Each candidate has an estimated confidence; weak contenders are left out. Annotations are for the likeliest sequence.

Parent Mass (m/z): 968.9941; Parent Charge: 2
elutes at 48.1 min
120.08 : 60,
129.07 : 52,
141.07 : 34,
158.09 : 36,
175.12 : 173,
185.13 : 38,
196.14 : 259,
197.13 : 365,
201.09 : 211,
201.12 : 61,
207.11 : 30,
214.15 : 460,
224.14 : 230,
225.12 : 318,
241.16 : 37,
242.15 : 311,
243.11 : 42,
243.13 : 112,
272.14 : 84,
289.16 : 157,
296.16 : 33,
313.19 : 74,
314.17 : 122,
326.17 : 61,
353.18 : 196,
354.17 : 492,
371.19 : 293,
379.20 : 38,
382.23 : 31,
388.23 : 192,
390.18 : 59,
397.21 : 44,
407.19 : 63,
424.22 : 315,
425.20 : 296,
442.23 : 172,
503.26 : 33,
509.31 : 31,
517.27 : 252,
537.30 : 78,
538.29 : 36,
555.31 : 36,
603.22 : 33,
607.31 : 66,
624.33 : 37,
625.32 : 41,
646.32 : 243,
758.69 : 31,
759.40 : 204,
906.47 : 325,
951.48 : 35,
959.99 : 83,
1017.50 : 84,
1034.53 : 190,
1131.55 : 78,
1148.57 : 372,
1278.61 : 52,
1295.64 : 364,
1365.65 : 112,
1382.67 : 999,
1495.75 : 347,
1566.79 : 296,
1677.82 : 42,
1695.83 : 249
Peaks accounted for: 175.12 (y1); 289.16 (y2); 388.23 (y3); 517.27 (y4); 646.32 (y5); 759.40 (y6); 906.47 (y7); 1034.53 (y8); 1148.57 (y9); 1295.64 (y10); 1382.67 (y11); 1495.75 (y12); 1566.79 (y13); 1695.83 (y14); 242.15 (b2); 371.19 (b3); 442.23 (b4); 555.31 (b5); 158.09 (y1-NH3); 272.14 (y2-NH3); 1017.50 (y8-NH3); 1131.55 (y9-NH3); 1278.61 (y10-NH3); 1365.65 (y11-NH3); 1677.82 (y14-H2O); 224.14 (b2-H2O); 225.12 (b2-NH3); 353.18 (b3-H2O); 354.17 (b3-NH3); 424.22 (b4-H2O); 425.20 (b4-NH3); 537.30 (b5-H2O); 538.29 (b5-NH3); 624.33 (b6-H2O); 625.32 (b6-NH3); 214.15 (a2); 959.99 (precursor-H2O^2); 185.13 (internal AL); 201.09 (internal EA); 201.12 (internal LS); 243.11 (internal NQ); 243.13 (internal LE); 296.16 (internal LEA-H2O); 314.17 (internal LEA); 390.18 (internal FNQ); 503.26 (internal NQFL); 120.08 (Imm-F)
Peptide: QLEALSFNQFLEEVNR
How sure: 99%
Modifications: none
Elemental formula: C86H133N23O28
Theoretical neutral mass: 1935.9690 Da
Neutral mass: 1935.974 Da
Stretches of unproven order: Q1-L2

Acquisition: Proteins were cut into peptides with trypsin. Analysis was carried out on Q Exactive.